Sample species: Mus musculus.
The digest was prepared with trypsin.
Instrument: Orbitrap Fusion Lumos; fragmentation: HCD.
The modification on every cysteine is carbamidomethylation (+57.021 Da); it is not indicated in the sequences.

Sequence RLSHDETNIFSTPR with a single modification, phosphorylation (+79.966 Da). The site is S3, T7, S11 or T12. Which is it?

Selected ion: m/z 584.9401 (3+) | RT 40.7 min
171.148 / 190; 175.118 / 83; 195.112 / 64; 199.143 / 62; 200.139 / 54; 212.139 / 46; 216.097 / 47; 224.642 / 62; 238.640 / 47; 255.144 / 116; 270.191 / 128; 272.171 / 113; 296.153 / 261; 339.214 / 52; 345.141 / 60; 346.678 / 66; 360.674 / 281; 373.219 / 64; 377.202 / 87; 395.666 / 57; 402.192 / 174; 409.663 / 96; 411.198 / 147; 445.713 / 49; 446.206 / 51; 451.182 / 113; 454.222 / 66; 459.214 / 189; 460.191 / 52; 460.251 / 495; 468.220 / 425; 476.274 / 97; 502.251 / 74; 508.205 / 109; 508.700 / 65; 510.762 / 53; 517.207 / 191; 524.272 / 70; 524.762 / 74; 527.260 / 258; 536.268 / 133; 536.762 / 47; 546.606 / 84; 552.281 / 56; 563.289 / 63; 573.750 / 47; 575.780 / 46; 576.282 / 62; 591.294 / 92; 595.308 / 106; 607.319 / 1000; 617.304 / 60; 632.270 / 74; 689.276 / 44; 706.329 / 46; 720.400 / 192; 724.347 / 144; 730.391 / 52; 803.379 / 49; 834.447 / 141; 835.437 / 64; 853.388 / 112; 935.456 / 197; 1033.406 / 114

With the modification on S3 there is a fit to b5(2+) at 345.141, b6(2+) at 409.663 and b5 at 689.276; with it on T7 there is not. y4 at 460.251, y5 at 607.319 and y6 at 720.400 can be explained by S3 but not by S11. Checked against y4 at 460.251, y5 at 607.319 and y6 at 720.400: S3 fits, no fit for T12. The site is S3, and the peptide is written RLS[Phospho]HDETNIFSTPR.

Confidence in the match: 0.99
Interpreted peaks:
  175.118 y1
  216.097 int(TN)
  238.640 b4-H3PO4(2+)
  255.144 y2-NH3
  270.191 b2
  272.171 y2
  296.153 b5-H3PO4(2+)
  339.214 b3-H3PO4
  345.141 b5(2+)
  360.674 b6-H3PO4(2+)
  373.219 y3
  409.663 b6(2+)
  411.198 b7-H3PO4(2+)
  451.182 b7-H2O(2+)
  460.191 b7(2+)
  460.251 y4
  468.220 b8-H3PO4(2+)
  476.274 b4-H3PO4
  508.205 b8-H2O(2+)
  508.700 b8-NH3(2+)
  517.207 b8(2+)
  524.762 b9-H3PO4(2+)
  552.281 p-H3PO4(3+)
  573.750 b9(2+)
  591.294 b5-H3PO4
  607.319 y5
  689.276 b5
  720.400 y6
  834.447 y7
  1033.406 b8